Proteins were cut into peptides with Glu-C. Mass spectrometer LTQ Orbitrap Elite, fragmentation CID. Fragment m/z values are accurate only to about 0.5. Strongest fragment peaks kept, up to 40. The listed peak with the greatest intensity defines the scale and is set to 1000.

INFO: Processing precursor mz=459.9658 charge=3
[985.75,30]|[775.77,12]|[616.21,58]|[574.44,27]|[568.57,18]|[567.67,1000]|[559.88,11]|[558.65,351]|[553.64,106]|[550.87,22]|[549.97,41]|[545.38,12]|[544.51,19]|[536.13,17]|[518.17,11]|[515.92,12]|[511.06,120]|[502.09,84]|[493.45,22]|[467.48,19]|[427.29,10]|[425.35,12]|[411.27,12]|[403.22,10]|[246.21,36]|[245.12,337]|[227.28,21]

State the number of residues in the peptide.
Residue count: 12.

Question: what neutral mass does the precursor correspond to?
The value is 1376.876 Da, the product of (m/z − 1.00728) and 3.

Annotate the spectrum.
y2 +PE at 245.12, b9(2+) at 511.06, b10(2+) +I at 567.67, b11(2+) +P at 616.21, y2-H2O at 227.28, b9-H2O(2+) at 502.09, b10-H2O(2+) or y5 at 558.65

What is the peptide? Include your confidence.
LKRVLPIISIPE 0.99

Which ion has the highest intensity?
Ion b10(2+) is the peak at m/z 567.67: the first 10 residues (LKRVLPIISI), charge 2+.